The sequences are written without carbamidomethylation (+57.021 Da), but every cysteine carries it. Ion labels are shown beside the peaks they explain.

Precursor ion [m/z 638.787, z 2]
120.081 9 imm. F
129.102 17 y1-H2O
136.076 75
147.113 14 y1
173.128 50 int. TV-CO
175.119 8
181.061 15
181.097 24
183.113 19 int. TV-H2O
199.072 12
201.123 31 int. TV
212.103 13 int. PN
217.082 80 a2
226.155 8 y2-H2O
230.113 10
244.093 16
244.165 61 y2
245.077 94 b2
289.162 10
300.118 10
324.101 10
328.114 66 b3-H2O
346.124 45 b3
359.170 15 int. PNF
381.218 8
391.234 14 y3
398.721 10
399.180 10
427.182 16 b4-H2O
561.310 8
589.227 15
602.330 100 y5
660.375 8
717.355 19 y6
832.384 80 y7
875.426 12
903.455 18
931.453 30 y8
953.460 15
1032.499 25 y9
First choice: DETVDDPNFPK (99%)
Modified residues: none
Monoisotopic mass: 1275.5619 Da
Share of listed intensity explained: 73%
Cleavages seen: 8 of 10
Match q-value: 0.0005
Protein match: Uncharacterized protein (PSYICH_LOCUS10557, A0A9P0D1B3)
Organism: Psylliodes chrysocephalus
Residues whose order the peaks leave open: D1-E2, P7-N8

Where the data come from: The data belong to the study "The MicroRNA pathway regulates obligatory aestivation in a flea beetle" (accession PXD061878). The biological source of the sample is Psylliodes chrysocephalus. Sample details: material: whole body, adult females (pool of 4). Digestion of the proteins employed trypsin. How were the spectra acquired? On Q Exactive, using HCD.